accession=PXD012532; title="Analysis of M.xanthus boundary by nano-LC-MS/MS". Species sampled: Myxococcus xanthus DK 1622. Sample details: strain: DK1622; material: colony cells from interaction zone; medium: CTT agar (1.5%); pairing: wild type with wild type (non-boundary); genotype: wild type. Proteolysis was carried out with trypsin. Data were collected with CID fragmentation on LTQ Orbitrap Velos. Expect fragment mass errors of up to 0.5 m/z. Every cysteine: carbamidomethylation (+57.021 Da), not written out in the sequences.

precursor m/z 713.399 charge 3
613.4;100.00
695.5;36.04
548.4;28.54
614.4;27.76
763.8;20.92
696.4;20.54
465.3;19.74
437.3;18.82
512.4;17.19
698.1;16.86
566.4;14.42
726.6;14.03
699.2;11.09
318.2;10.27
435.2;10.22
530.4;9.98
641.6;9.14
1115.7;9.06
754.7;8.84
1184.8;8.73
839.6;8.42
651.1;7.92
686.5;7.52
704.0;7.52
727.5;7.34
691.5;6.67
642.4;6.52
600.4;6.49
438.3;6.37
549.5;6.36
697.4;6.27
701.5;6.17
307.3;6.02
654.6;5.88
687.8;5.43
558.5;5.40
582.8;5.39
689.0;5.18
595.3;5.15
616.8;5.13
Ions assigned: 613.4 -> y5+, 307.3 -> y5++, 726.6 -> y6+ +I, 839.6 -> y7+ +L, 512.4 -> y9++ +PS, 1115.7 -> b10+, 763.8 -> b14++, 595.3 -> y5-H2O+, 641.6 -> b12-H2O++, 698.1 -> b13-H2O++, 754.7 -> b14-H2O++, 318.2 -> a3+, 530.4 -> a5+, 614.4 -> y5+ 13C, 727.5 -> y6+ 13C
Top hit: IMTVLEANKDPSLIPEVIR
Assignment confidence: 90%
Other possibilities: none in contention
Chemical formula: C95H164N24O29S | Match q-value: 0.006 | Protein: DHHA1 domain-containing protein (MXAN_1985, Q1DAV3) | Observed mass: 2137.175 Da